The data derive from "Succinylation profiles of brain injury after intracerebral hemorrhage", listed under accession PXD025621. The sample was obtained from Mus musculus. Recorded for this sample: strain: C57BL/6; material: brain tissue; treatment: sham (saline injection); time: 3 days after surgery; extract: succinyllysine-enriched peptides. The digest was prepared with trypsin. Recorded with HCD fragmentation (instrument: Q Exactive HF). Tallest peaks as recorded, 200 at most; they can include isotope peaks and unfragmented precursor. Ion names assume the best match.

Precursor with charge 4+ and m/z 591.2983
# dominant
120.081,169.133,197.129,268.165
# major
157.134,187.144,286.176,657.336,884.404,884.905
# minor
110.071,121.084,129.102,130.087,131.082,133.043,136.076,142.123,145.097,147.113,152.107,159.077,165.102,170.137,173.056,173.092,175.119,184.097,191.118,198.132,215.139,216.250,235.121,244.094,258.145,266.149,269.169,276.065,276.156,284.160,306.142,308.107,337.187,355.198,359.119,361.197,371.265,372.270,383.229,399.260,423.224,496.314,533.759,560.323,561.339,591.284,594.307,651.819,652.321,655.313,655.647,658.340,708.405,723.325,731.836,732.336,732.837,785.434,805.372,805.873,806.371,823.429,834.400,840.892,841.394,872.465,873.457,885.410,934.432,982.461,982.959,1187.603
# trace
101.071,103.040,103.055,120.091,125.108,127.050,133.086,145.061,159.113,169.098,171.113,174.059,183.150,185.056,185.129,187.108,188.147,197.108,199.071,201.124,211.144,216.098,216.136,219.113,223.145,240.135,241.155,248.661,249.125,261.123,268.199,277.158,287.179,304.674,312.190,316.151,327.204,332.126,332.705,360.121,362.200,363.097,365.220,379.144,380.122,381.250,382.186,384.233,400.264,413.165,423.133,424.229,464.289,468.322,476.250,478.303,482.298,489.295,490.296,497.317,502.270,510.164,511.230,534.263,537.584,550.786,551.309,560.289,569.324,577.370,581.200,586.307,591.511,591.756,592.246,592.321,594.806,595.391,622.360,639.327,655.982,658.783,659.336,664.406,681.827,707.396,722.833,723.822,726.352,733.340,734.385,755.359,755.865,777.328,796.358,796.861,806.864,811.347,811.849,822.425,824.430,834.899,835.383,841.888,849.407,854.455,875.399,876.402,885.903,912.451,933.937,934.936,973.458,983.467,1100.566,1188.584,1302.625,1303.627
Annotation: 147.113 is y1 +K, 276.156 is y2 +E, 423.224 is y3 +F, 560.289 is y4 +H, 657.336 is y5 +P, 785.434 is y6 +K, 872.465 is y7 +S, 1100.566 is y8 +K[+100.0160], 550.786 is y8²⁺, 1187.603 is y9 +S, 594.307 is y9²⁺, 1302.625 is y10 +D, 651.819 is y10²⁺, 731.836 is y11²⁺ +C[+57.0215], 805.372 is y12²⁺ +F, 840.892 is y13²⁺ +A, 884.404 is y14²⁺ +S, 933.937 is y15²⁺ +V, 982.461 is y16²⁺ +P, 655.313 is y16³⁺, 215.139 is b2 +LT, 286.176 is b3 +A, 399.260 is b4 +I, 496.314 is b5 +P, 129.102 is y1-H2O, 130.087 is y1-NH3, 258.145 is y2-H2O, 639.327 is y5-H2O, 854.455 is y7-H2O, 722.833 is y11-H2O²⁺, 723.325 is y11-NH3²⁺, 796.358 is y12-H2O²⁺, 796.861 is y12-NH3²⁺, 875.399 is y14-H2O²⁺, 973.458 is y16-H2O²⁺, 197.129 is b2-H2O, 268.165 is b3-H2O, 381.250 is b4-H2O, 478.303 is b5-H2O, 577.370 is b6-H2O, 664.406 is b7-H2O, 187.144 is a2, 371.265 is a4, 468.322 is a5, 131.082 is internal-SA-CO, 145.097 is internal-TA-CO, 157.134 is internal-AI-CO, 159.077 is internal-SA, 159.113 is internal-VS-CO, 169.098 is internal-VS-H2O, 173.092 is internal-TA, 183.150 is internal-IP-CO, 185.129 is internal-AI, 187.108 is internal-VS, 191.118 is internal-AF-CO, 211.144 is internal-IP, 216.136 is internal-SK, 219.113 is internal-AF, 235.121 is internal-PH, 266.149 is internal-PVS-H2O, 276.065 is internal-C[+57.0215]D, 284.160 is internal-PVS, 306.142 is internal-SAF, 308.107 is internal-FC[+57.0215], 316.151 is internal-SK[+100.0160], 355.198 is internal-PVSA, 363.097 is internal-C[+57.0215]DS, 379.144 is internal-AFC[+57.0215], 382.186 is internal-PHF, 383.229 is internal-TAIP, 423.133 is internal-FC[+57.0215]D, 502.270 is internal-PVSAF, 510.164 is internal-FC[+57.0215]DS, 511.230 is internal-PHFE, 110.071 is immonium H, 120.081 is immonium F, 133.043 is immonium C(cam), 121.084 is immonium F+i, 188.147 is a2+i, 198.132 is b2-H2O+i, 269.169 is b3-H2O+i, 277.158 is y2+i, 287.179 is b3+i, 372.270 is a4+i, 384.233 is internal-TAIP+i, 400.264 is b4+i, 424.229 is y3+i, 497.317 is b5+i, 594.806 is y9²⁺+i, 652.321 is y10²⁺+i, 655.647 is y16³⁺+i, 655.982 is y16³⁺+2i, 658.340 is y5+i, 723.822 is y11-NH3²⁺+i, 732.336 is y11²⁺+i, 732.837 is y11²⁺+2i, 733.340 is y11²⁺+3i, 805.873 is y12²⁺+i, 806.371 is y12²⁺+2i, 841.394 is y13²⁺+i, 841.888 is y13²⁺+2i, 884.905 is y14²⁺+i, 885.410 is y14²⁺+2i, 934.432 is y15²⁺+i, 934.936 is y15²⁺+2i, 982.959 is y16²⁺+i, 983.467 is y16²⁺+2i, 1303.627 is y10+i
Rank 1: LTAIPVSAFC[+57.0215]DSK[+100.0160]SKPHFEK (prob. 99%)
Calculated mass: 2361.1675 Da | Precursor mass error: -1.4 ppm | Bonds covered: 18 of 19 | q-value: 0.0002 | Source protein: Kynurenine--oxoglutarate transaminase 3 (Kyat3, Q71RI9) | Taxon: Mus musculus